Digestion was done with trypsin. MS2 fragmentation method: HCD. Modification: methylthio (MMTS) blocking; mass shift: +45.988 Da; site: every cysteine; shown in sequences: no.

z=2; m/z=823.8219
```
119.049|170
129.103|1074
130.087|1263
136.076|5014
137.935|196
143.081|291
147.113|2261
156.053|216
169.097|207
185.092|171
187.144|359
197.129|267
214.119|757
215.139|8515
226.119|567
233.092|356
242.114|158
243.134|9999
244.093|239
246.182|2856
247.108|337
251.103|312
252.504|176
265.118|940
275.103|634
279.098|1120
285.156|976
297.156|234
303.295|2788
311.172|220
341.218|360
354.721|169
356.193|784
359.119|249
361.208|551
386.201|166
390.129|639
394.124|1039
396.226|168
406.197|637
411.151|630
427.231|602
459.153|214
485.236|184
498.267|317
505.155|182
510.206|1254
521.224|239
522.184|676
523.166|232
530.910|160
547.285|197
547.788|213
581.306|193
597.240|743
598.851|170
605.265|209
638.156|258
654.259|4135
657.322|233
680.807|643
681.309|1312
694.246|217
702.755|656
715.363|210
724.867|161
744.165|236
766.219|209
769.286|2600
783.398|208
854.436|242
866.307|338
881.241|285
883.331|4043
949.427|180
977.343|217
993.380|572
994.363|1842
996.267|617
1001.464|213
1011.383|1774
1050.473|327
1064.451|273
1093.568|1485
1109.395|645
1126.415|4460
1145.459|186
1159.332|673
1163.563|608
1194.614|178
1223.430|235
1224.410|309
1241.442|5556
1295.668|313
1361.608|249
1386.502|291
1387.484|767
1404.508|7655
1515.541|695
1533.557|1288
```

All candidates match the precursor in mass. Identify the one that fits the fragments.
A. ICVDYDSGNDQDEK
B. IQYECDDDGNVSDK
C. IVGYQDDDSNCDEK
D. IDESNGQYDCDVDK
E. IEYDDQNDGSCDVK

IEYDDQNDGSCDVK, labeled E. Tally of matched b and y ions: 2 for A, 2 for B, 2 for C, 3 for D and 18 for E.

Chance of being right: 0.99
What each peak is: [(129.103, "y1-H2O"), (130.087, "y1-NH3"), (136.076, "Y immonium"), (147.113, "y1"), (215.139, "a2"), (243.134, "b2"), (244.093, "int. DQ"), (246.182, "y2"), (251.103, "int. YD-CO"), (279.098, "int. YD"), (359.119, "int. DDQ"), (361.208, "y3"), (394.124, "int. YDD"), (406.197, "b3"), (510.206, "y4"), (521.224, "b4"), (522.184, "int. YDDQ"), (523.166, "int. EYDD"), (597.240, "y5"), (654.259, "y6"), (694.246, "y12-NH3²⁺"), (702.755, "y12²⁺"), (769.286, "y7"), (866.307, "y8-NH3"), (883.331, "y8"), (993.380, "b8"), (994.363, "y9-NH3"), (1011.383, "y9"), (1109.395, "y10-NH3"), (1126.415, "y10"), (1223.430, "y11-H2O"), (1224.410, "y11-NH3"), (1241.442, "y11"), (1386.502, "y12-H2O"), (1387.484, "y12-NH3"), (1404.508, "y12"), (1515.541, "y13-H2O"), (1533.557, "y13")]